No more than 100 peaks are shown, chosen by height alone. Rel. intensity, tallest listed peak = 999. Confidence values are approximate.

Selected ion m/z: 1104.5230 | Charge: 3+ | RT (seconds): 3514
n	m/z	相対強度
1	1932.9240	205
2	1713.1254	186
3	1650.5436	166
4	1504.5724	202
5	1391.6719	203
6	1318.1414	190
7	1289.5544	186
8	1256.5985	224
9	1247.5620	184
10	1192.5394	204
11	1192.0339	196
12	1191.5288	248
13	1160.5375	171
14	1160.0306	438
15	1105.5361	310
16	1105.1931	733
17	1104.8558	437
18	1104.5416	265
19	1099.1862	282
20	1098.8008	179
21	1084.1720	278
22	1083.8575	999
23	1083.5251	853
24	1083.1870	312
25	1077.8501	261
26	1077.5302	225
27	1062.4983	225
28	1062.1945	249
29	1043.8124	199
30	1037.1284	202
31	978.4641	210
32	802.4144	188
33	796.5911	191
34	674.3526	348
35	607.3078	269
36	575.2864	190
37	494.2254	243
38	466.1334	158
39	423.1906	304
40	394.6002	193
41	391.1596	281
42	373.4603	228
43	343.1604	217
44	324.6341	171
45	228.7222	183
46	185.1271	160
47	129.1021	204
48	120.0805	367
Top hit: ALFQDVQKPSQDEWGKTQEAM(+15.99)EAALAM(+15.99)EK, 0.90
Molecular formula: C142H223N37O50S2 | Calculated monoisotopic mass: 3310.5486 Da | Error: -0.4 ppm | Neutral mass: 3310.547 Da | Residues the ladder does not order: A1-L2, F3-D5, P9-A24, M27-K29
Matched peaks:
| m/z | ion |
|---|---|
| 1083.8575 | parent-CH4SO+++ 2nd isotope |
| 1083.5251 | parent-CH4SO+++ isotope |
| 120.0805 | imm. F |
| 674.3526 | b6 |
| 1083.1870 | parent-CH4SO+++ |
| 423.1906 | y3 |
| 391.1596 | internal FQD |
| 607.3078 | y5 |
| 1191.5288 | y21++ |
| 494.2254 | y4 |
| 343.1604 | internal QDV |
| 1192.5394 | y21++ 2nd isotope |
| 129.1021 | y1-H2O |
| 1192.0339 | y21++ isotope |
| 575.2864 | b5 |
| 802.4144 | b7 |
| 185.1271 | b2 |

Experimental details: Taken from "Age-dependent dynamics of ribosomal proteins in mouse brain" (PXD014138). The sample was prepared from Mus musculus. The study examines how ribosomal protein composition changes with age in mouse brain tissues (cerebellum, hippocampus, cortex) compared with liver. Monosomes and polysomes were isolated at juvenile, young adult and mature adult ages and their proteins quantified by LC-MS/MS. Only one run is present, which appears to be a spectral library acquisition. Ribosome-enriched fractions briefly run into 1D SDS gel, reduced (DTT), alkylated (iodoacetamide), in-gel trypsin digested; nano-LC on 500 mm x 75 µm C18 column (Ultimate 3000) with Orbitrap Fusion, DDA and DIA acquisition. Sample conditions: strain: CD-1 IGS. The digestion used trypsin. Measurements were performed with Orbitrap Fusion as the instrument.